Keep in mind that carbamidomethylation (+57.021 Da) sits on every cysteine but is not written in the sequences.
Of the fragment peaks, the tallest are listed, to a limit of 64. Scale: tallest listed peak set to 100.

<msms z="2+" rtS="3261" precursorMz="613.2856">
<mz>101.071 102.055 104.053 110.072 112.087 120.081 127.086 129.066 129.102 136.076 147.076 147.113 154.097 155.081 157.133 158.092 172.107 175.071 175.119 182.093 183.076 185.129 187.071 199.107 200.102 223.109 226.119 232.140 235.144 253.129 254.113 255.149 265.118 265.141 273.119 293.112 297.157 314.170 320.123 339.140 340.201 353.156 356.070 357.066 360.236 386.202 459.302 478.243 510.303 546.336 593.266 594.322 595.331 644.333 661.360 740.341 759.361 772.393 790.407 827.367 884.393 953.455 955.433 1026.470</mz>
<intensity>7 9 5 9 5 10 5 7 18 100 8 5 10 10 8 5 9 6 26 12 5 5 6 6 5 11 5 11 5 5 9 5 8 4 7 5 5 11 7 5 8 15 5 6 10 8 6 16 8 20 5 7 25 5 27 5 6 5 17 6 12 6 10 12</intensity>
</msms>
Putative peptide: QAAAGSFDTAMR
Confidence: secure, 99%
Next best: nothing close
Modified residues: none
Calculated monoisotopic mass: 1224.5557 Da
Mass error: +0.8 ppm
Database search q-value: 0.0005
Termini: one end was not made by the enzyme
Order not shown by the fragments: Q1-A2, T9-M11
Fragment matches: 175.119 is y1; 478.243 is y4; 182.093 is b2-H2O; 884.393 is y8; 1026.470 is y10; 955.433 is y9; 120.081 is Imm-F; 254.113 is b3-NH3; 172.107 is a2; 101.071 is a1; 827.367 is y7; 200.102 is b2; 253.129 is b3-H2O; 183.076 is b2-NH3; 158.092 is y1-NH3; 740.341 is y6; 593.266 is y5; 104.053 is Imm-M; 112.087 is Imm-R-NH3

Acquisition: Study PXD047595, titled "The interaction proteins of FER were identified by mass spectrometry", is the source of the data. The sample was obtained from Arabidopsis thaliana. Conditions of this sample: genotype: FER-GFP transgenic; treatment: FER-GFP pull-down. Proteins were cut into peptides with trypsin. Fragmentation by HCD; spectra measured on Q Exactive Plus.